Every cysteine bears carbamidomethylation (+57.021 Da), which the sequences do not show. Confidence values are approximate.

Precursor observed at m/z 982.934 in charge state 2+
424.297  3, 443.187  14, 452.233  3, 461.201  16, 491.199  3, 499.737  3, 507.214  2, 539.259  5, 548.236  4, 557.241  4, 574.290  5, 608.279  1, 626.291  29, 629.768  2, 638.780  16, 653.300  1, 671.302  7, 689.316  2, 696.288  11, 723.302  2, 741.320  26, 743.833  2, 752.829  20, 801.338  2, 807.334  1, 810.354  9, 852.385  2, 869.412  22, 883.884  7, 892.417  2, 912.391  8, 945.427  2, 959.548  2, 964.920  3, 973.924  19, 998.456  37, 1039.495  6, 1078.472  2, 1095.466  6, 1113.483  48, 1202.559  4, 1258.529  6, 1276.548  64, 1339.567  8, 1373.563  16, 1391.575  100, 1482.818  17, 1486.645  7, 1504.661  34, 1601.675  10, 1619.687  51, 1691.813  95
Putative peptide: [+27.9949]-IGFDLDYDEKDSSYNR
Match confidence: 0.90
PTMs: formylation on the N-terminus | Formula: C85H121N21O33 | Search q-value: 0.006 | Observed mass: 1963.853 Da
Annotation: 443.187 b4-H2O, 452.233 y3, 461.201 b4, 499.737 y8^2, 507.214 internal-DLDY, 539.259 y4, 548.236 y9-H2O^2, 557.241 y9^2, 574.290 b5, 608.279 y5-H2O, 626.291 y5, 629.768 y10-H2O^2, 638.780 y10^2, 671.302 b6-H2O, 689.316 b6, 696.288 y11^2, 723.302 y6-H2O, 741.320 y6, 743.833 y12-H2O^2, 752.829 y12^2, 801.338 y13-H2O^2, 810.354 y13^2, 852.385 b7, 869.412 y7, 883.884 y14^2, 912.391 y15^2, 973.924 parent-H2O^2, 998.456 y8, 1095.466 y9-H2O, 1113.483 y9, 1258.529 y10-H2O, 1276.548 y10, 1339.567 b11, 1373.563 y11-H2O, 1391.575 y11, 1486.645 y12-H2O, 1504.661 y12, 1601.675 y13-H2O, 1619.687 y13

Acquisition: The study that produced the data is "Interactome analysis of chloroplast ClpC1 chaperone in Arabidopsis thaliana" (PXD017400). The specimen is from Arabidopsis thaliana. Sample details: material: rosette leaf, StrepTactin affinity eluate. Enzyme: trypsin. Measurements were performed with Q Exactive as the instrument.